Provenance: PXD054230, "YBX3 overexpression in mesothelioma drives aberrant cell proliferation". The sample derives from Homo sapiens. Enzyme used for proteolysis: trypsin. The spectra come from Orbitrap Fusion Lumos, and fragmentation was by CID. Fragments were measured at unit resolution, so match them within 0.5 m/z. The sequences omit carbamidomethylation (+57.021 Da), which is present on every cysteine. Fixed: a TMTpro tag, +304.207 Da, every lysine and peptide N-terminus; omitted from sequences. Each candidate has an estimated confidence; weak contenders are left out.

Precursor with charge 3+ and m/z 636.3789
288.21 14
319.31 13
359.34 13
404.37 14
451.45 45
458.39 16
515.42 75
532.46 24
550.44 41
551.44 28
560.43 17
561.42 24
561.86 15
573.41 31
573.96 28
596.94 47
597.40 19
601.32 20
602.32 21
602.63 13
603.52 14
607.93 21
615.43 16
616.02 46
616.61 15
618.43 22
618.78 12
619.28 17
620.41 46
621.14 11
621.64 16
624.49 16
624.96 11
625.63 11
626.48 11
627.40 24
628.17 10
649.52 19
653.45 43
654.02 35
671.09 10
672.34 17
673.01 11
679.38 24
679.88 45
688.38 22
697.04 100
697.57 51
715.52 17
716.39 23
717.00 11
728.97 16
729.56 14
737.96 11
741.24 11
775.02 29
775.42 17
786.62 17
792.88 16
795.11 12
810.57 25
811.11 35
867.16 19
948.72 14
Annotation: 288.21 (y2 +LR); 359.34 (y3 +A); 458.39 (y4 +V); 515.42 (y5 +G); 602.32 (y6 +S); 715.52 (y7 +I); 786.62 (y8 +A); 404.37 (b1 +V); 561.42 (b8(2+)); 596.94 (b9(2+) +A); 653.45 (b10(2+) +I); 697.04 (b11(2+) +S); 775.02 (b13(2+) +GV); 810.57 (b14(2+) +A); 867.16 (b15(2+) +L); 620.41 (b3-18)
Likeliest peptide: VSFSSPLVAISGVALR (99%)
Theoretical neutral mass: 1906.1212 Da; Error: -3.3 ppm; Matched intensity: 35%; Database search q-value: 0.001; From protein: Pappalysin-1 (PAPPA, Q13219); Location: 1164-1179; Precursor neutral mass: 1906.115 Da; Order not shown by the fragments: S2-V8